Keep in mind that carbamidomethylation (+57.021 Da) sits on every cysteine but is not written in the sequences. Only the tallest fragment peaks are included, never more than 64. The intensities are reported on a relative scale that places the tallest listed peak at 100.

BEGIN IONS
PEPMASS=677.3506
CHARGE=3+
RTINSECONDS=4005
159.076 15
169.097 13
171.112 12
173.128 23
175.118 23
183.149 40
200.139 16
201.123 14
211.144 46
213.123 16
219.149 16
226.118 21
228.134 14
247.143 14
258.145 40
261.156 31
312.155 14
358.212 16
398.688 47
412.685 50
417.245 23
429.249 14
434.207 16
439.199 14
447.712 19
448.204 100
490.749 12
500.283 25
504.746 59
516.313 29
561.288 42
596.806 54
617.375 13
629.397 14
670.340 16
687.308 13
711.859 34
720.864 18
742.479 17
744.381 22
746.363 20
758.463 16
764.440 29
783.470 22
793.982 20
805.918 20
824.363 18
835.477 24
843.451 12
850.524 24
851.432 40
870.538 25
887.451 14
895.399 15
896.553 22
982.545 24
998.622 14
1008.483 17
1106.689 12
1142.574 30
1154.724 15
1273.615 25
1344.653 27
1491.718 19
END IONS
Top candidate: TGVAPIFAMCFAGYALGKR (confidence 99%)
Error: +1.1 ppm
Explained intensity: 24%
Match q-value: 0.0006
Species: Drosophila melanogaster
Measured neutral mass: 2029.030 Da
Order not shown by the fragments: T1-G2, P5-I6, G13-K18
Annotation: y1 (175.118), y7 (764.440), y8 (835.477), y9 (982.545), y10 (1142.574), y11 (1273.615), y12 (1344.653), y13 (1491.718), y13++ (746.363), y15++ (851.432), b2 (159.076), b3 (258.145), int. GVA (228.134), int. PIF (358.212), int. APIF (429.249), int. FAGY (439.199)

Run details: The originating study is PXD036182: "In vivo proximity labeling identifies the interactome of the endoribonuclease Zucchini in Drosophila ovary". Sample organism: Drosophila melanogaster. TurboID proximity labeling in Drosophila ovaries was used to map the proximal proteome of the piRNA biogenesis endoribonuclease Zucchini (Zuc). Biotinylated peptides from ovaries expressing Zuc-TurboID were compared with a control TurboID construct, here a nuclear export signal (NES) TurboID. Proteolysis: trypsin. Spectra from Orbitrap Eclipse, fragmentation method HCD.